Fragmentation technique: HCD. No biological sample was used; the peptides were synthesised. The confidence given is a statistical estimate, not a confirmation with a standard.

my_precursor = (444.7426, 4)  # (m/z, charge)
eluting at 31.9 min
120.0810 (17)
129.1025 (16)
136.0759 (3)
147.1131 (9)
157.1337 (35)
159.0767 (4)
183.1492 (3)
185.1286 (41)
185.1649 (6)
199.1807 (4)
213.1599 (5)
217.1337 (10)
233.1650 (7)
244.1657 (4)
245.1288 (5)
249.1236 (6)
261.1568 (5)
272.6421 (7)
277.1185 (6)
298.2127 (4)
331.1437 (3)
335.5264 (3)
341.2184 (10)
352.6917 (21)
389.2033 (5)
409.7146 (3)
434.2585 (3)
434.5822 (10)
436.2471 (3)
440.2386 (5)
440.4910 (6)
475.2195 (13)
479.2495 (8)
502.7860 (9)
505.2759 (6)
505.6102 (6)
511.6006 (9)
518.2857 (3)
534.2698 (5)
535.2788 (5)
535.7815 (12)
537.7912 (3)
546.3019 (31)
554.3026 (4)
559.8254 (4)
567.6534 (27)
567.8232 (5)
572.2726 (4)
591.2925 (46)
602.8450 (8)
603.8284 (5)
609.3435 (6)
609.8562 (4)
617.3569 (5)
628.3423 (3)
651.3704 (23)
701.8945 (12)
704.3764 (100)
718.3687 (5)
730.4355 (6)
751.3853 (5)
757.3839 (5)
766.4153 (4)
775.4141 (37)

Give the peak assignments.
m/z 147.1131: y1+
m/z 244.1657: y2+
m/z 341.2184: y3+
m/z 434.2585: y7++
m/z 502.7860: y8++
m/z 335.5264: y8+++
m/z 546.3019: y9++
m/z 602.8450: y10++
m/z 651.3704: y11++
m/z 434.5822: y11+++
m/z 701.8945: y12++
m/z 766.4153: y13++
m/z 245.1288: b2+
m/z 475.2195: b4+
m/z 572.2726: b5+
m/z 718.3687: b12++
m/z 479.2495: b12+++
m/z 511.6006: b13+++
m/z 129.1025: y1-H2O+
m/z 537.7912: y9-NH3++
m/z 217.1337: a2+
m/z 440.2386: prec-H2O++++
m/z 120.0810: immonium F
m/z 440.4910: prec-H2O++++ M+1

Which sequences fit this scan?
PFETPLSHLRQEPPK 99%

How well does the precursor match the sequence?
The calculated m/z comes out at 444.7414, for an error of +2.6 ppm.